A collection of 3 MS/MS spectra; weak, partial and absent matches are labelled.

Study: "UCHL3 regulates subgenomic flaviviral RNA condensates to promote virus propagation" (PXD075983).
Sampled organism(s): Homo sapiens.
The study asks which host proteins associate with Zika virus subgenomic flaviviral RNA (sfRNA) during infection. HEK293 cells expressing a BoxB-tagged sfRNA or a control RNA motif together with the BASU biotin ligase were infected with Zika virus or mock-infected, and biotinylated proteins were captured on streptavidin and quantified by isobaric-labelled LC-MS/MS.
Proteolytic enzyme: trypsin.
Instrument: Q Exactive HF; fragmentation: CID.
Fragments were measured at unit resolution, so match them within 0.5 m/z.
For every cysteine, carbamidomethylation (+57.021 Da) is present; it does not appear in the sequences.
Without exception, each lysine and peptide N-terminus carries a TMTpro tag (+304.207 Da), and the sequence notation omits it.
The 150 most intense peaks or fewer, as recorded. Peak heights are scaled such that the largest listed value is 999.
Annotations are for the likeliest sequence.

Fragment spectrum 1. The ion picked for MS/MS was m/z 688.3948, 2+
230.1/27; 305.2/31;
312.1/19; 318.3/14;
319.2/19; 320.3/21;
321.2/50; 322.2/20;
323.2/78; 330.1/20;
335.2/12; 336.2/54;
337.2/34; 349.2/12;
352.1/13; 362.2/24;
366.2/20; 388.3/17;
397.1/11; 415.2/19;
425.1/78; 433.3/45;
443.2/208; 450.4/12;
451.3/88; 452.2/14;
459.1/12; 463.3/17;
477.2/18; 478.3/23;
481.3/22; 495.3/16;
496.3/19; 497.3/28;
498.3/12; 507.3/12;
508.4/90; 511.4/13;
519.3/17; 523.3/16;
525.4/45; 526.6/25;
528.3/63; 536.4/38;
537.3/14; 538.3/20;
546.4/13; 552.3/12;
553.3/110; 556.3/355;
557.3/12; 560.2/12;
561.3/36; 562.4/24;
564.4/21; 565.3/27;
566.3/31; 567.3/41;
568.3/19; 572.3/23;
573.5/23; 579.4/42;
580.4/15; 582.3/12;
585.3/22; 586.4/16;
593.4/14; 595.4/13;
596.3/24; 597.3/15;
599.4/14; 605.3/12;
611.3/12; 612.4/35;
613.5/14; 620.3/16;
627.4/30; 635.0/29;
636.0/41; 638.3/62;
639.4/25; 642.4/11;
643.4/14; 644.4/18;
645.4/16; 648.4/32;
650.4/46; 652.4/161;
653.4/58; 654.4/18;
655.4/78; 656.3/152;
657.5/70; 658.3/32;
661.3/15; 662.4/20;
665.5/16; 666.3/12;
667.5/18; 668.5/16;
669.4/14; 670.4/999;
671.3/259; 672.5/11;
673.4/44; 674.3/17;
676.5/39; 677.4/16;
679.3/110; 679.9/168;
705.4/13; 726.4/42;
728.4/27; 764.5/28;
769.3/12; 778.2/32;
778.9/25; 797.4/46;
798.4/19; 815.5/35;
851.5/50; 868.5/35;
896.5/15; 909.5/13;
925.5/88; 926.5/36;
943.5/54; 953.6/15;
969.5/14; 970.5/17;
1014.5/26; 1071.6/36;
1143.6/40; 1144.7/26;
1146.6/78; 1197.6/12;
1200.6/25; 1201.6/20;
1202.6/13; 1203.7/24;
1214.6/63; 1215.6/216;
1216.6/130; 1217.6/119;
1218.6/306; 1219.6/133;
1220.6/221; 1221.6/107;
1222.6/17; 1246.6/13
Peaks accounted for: 362.2 is b1 | 433.3 is y1-H2O | 451.3 is y1 | 452.2 is y1 isotope | 497.3 is a2 | 525.4 is b2 | 579.4 is y2 | 580.4 is y2 isotope | 612.4 is b3 | 613.5 is b3 isotope | 650.4 is y3 | 679.3 is precursor-H2O++ | 726.4 is b4 | 764.5 is y4 | 797.4 is b5 | 798.4 is b5 isotope | 851.5 is y5 | 925.5 is b6 | 926.5 is b6 isotope | 1014.5 is y6
Proposed peptide: GYSNAQK 0.90
Elemental formula: C48[13C]14H100N12[15N]4O18 | Matched intensity: 11% | Protein: UV radiation resistance-associated gene protein (UVRAG, Q9P2Y5)

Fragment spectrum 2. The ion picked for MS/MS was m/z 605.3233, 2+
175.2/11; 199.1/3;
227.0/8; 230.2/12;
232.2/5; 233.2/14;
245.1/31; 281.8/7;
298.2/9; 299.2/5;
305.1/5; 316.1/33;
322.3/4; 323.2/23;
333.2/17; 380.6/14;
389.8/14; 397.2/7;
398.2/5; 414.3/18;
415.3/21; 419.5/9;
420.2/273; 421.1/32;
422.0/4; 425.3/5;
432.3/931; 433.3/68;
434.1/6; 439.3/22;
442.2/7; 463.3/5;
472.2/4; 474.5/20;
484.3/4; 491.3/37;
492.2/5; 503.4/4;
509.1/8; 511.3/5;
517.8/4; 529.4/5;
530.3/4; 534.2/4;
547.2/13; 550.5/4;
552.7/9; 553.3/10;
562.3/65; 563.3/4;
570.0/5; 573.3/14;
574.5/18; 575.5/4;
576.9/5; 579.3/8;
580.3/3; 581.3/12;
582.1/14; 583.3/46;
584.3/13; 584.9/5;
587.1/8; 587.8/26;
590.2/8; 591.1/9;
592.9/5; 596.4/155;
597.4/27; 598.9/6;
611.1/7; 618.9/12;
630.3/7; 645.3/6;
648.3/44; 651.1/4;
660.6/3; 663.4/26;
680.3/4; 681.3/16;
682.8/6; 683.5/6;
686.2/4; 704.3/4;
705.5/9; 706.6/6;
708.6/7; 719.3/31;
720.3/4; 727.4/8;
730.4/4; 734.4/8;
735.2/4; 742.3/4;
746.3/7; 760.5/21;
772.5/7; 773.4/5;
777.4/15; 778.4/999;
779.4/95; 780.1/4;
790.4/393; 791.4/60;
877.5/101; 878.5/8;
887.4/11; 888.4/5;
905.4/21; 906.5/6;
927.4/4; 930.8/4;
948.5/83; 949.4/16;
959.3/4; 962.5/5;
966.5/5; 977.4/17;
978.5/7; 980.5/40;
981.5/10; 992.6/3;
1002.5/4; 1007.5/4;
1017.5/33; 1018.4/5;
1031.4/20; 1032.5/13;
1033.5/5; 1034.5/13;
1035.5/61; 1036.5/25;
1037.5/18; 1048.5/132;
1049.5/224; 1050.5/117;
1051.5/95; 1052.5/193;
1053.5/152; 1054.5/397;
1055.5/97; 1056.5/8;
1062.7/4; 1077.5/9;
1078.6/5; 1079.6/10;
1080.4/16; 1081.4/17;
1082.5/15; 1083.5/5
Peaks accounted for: 245.1 is y2-NH3 | 316.1 is y3-NH3 | 415.3 is y4-NH3 | 420.2 is b1 | 421.1 is b1 isotope | 432.3 is y4 | 433.3 is y4 isotope | 491.3 is b2 | 492.2 is b2 isotope | 562.3 is b3 | 563.3 is b3 isotope | 596.4 is precursor-H2O++ | 648.3 is y6 | 663.4 is b4 | 719.3 is y7 | 720.3 is y7 isotope | 760.5 is b5-H2O | 778.4 is b5 | 779.4 is b5 isotope | 790.4 is y8 | 791.4 is y8 isotope | 877.5 is b6 | 878.5 is b6 isotope | 948.5 is b7 | 949.4 is b7 isotope | 1017.5 is b8-H2O | 1018.4 is b8-H2O isotope | 1035.5 is b8 | 1036.5 is b8 isotope
Proposed peptide: DAATDVASR 0.99
Elemental formula: C43[13C]7H85N13[15N]2O19 | Matched intensity: 60% | Protein: Protein-glutamine gamma-glutamyltransferase E (TGM3, Q08188)

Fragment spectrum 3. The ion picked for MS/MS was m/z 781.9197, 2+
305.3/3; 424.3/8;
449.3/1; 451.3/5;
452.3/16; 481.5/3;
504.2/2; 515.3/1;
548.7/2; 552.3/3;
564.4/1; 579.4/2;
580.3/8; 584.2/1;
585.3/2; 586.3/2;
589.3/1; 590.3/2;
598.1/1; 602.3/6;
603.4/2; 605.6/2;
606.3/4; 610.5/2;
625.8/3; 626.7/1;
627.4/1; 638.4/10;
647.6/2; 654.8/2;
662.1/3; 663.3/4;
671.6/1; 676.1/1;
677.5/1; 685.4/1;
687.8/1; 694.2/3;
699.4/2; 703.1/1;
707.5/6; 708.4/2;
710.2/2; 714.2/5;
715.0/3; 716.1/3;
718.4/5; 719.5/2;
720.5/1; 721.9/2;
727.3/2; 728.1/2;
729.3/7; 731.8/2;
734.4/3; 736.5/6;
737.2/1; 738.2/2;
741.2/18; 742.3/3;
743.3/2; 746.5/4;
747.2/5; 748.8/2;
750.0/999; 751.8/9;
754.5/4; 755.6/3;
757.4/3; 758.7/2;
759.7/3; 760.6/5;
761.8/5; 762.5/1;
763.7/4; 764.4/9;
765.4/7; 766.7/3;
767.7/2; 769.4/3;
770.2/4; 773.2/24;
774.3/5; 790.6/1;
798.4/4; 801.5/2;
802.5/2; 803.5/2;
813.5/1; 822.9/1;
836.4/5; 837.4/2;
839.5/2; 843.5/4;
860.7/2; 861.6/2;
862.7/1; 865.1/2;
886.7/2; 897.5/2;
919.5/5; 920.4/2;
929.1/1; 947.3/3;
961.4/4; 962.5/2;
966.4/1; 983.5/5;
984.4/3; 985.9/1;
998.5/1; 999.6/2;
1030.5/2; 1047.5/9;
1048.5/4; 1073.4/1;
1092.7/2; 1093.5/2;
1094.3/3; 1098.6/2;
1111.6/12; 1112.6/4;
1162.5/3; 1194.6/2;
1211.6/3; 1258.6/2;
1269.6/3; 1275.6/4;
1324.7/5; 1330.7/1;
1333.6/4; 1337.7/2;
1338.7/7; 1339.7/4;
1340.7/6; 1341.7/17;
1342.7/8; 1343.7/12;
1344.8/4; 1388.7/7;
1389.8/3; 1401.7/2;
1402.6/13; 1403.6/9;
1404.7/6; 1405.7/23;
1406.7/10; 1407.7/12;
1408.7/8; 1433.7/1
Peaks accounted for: 773.2 is precursor-H2O++
Proposed peptide: FQM(ox)AYSNLLR 0.60 or another sequence or form 0.40